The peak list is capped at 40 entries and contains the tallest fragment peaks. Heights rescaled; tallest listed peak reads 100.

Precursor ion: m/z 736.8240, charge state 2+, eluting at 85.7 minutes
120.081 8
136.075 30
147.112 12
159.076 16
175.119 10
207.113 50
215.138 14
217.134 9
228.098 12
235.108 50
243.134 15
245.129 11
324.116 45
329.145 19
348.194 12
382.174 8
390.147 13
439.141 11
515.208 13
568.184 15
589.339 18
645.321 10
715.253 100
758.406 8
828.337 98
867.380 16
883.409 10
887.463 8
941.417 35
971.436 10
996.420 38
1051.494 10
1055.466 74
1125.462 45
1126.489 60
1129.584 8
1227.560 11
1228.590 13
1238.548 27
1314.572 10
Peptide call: ASSTANLIFEDC(+45.99)R - 90%
Precursor mass error: -6.9 ppm | Cleavages seen: 11 of 12 | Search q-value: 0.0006 | Species: Rattus norvegicus
Fragment matches: y1 at 175.12; y2 at 324.12; y3 at 439.14; y4 at 568.18; y5 at 715.25; y6 at 828.34; y7 at 941.42; y8 at 1055.47; y9 at 1126.49; y10 at 1227.56; y11 at 1314.57; b2 at 159.08; b7 at 645.32; b8 at 758.41; b3-H2O at 228.10; b4-H2O at 329.15; b6-NH3 at 515.21; b9-H2O at 887.46; imm. F at 120.08

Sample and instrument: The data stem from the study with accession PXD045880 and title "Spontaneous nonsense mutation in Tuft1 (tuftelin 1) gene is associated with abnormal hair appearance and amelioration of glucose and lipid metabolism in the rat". The sample analysed here came from Rattus norvegicus. Conditions of this sample: strain: BXH6 recombinant inbred; material: liver; genotype: wild type. Digestion was done with trypsin. These are HCD spectra acquired on Orbitrap Exploris 480.